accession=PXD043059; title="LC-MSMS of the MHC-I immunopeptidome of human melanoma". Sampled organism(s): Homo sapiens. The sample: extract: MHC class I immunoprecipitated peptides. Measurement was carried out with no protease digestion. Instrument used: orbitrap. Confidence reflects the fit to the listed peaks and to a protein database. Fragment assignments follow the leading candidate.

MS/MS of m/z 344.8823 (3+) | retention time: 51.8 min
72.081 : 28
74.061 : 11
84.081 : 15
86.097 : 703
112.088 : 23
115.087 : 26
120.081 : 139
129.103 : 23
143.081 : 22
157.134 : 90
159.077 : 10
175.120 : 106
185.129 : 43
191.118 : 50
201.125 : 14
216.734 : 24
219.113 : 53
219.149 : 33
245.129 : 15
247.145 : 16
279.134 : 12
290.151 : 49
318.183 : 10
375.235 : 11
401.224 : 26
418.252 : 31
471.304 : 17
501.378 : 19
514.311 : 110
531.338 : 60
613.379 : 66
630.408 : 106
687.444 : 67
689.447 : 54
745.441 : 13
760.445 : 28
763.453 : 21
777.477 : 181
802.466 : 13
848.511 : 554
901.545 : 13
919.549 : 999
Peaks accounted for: y1 +R (175.120) | y3 +SR (418.252) | y4 +I (531.338) | y5 +V (630.408) | y6 +F (777.477) | y7 +A (848.511) | y8 +A (919.549) | b2 +IA (185.129) | y3-NH3 (401.224) | y4-NH3 (514.311) | y5-NH3 (613.379) | y6-NH3 (760.445) | y8-H2O (901.545) | a2 (157.134) | int(AA-CO) (115.087) | int(AA) (143.081) | int(AF-CO) (191.118) | int(IS) (201.125) | int(AF) (219.113) | int(FV-CO) (219.149) | int(FV) (247.145) | int(AAF) (290.151) | int(AFV) (318.183) | imm V (72.081) | imm L/I (86.097) | imm R-NH3 (112.088) | imm F (120.081)
Proposed peptide: IAAFVISRR
Confidence: almost certain
Close rivals: none in contention
Mods: none | Share of listed intensity explained: 92% | Bond coverage: 7 of 8 | Protein: Ephrin type-A receptor 4 (EPHA4, P54764) | Location: 564-572 | Taxon: Homo sapiens | Measured neutral mass: 1031.625 Da